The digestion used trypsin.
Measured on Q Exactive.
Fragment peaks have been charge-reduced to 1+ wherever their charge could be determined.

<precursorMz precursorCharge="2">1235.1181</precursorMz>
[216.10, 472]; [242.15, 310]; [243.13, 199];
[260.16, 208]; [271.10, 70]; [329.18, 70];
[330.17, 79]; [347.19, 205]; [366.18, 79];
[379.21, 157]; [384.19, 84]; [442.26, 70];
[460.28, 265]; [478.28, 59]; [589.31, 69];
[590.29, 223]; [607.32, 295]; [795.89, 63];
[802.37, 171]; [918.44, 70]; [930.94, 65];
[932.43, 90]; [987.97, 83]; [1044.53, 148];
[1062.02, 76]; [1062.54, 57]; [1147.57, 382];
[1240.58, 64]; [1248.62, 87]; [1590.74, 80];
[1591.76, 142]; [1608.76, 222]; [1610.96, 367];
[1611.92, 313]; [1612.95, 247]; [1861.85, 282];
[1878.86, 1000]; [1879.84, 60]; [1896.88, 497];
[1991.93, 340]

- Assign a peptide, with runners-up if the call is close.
  QLHVEPDGTGLTC[Carbamidomethyl]SLSNSILSQL, probability 0.99

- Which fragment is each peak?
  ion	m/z
int. SQ	216.10
b2	242.15
y2-NH3	243.13
y2	260.16
y3-H2O	329.18
y3-NH3	330.17
y3	347.19
int. HVE	366.18
b3	379.21
y4-H2O	442.26
y4	460.28
b4	478.28
b5-H2O	589.31
b5-NH3	590.29
b5	607.32
b15-H2O(2+)	795.89
b7-NH3	802.37
b20(2+)	1062.02
b11	1147.57
b12	1248.62
b15-H2O	1590.74
b15	1608.76
b18-H2O	1878.86
b18-NH3	1879.84
b18	1896.88
y19	1991.93

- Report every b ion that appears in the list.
  b2, b3, b4, b5, b11, b12, b15, b18 and b20.

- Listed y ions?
  y2, y3, y4 and y19.